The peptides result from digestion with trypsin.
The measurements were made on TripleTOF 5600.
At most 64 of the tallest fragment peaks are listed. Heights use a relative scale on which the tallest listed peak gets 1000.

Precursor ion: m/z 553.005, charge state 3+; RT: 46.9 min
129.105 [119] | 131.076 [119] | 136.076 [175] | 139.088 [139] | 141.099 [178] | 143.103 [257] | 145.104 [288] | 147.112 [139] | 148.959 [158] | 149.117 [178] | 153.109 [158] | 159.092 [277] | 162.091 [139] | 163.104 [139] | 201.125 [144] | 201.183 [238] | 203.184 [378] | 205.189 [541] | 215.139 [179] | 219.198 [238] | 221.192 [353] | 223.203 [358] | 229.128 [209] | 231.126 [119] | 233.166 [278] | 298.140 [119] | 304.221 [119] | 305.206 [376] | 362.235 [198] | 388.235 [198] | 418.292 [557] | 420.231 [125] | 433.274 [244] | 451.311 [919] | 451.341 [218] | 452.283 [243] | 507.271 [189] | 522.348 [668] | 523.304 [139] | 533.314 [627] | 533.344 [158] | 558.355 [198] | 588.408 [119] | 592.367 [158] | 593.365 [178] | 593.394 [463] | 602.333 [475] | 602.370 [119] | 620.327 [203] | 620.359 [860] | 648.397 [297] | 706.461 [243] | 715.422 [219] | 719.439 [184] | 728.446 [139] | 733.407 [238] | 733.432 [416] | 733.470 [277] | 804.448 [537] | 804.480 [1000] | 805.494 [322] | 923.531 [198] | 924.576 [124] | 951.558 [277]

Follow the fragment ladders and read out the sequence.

Precursor neutral mass is 1655.993 Da (m/z 553.005, charge state 3+).

y series | from C-terminus | start H2O + H+ (19.018):
y1 451.311: +432.293 = K(+304.21)
y2 522.348: +71.037 = A
y3 593.394: +71.046 = A
y4 706.461: +113.067 = L/I
y6 924.576: +218.115 = a gap (could be A + F, in either order)
Remaining mass between the last y ion and MH+: 732.42 = residues not identified by this step

b ions, from the N-terminus, starting at a proton (1.007):
b1 418.292: +417.285 = L/I with the terminal +304.21
b2 533.314: +115.022 = D
b3 620.359: +87.045 = S
b4 733.432: +113.073 = L/I
b5 804.480: +71.048 = A
b6 951.558: +147.078 = F

The peptide assignment is (itraq8)-LDSLAFLAAK(itraq8), for which the calculated mass is 1656.007 Da. The masses do not tell L from I, so that choice is not read from the ladders.

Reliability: 0.99
Identified fragments:
y1	451.311
y2	522.348
y3	593.394
y4	706.461
y6	924.576
b1	418.292
b2	533.314
b3	620.359
b4	733.432
b5	804.480
b6	951.558
b3-H2O	602.333
b4-H2O	715.422
a3	592.367